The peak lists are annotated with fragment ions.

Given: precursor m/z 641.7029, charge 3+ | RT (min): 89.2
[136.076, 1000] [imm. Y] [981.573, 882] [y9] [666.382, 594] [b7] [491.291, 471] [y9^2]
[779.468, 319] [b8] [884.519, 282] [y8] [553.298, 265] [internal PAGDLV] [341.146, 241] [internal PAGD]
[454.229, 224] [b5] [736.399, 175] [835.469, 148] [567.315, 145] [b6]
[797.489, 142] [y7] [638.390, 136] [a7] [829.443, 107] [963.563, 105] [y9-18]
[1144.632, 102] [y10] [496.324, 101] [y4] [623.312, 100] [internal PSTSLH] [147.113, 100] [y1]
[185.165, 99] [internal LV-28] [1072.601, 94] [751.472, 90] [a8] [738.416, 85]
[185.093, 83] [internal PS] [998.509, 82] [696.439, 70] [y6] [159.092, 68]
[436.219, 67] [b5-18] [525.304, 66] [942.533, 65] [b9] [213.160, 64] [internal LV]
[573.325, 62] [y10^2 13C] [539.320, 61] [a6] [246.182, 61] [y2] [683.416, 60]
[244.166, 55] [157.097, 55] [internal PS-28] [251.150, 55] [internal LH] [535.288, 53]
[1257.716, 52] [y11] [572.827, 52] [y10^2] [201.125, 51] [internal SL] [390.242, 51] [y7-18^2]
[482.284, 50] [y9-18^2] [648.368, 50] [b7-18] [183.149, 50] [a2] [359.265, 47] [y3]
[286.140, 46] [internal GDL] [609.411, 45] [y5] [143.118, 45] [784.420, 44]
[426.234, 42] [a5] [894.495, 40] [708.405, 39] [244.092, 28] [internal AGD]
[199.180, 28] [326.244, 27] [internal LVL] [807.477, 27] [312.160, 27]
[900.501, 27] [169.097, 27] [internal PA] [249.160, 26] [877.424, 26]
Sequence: LPAGDLVLYPSTSLHLVK
Confidence in the match: 98%
Could also be: none close
Calculated mass: 1922.0877 Da
Cleavages seen: 13 of 17
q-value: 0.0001

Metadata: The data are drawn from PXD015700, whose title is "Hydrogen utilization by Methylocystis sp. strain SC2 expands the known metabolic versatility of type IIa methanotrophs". The sample under study is from Methylocystis hydrogenophila. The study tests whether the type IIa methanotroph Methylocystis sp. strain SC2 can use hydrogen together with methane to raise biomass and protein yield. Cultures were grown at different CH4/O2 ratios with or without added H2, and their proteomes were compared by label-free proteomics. Experimental condition: strain: SC2; material: cells. enzyme=trypsin. Spectra from Q Exactive.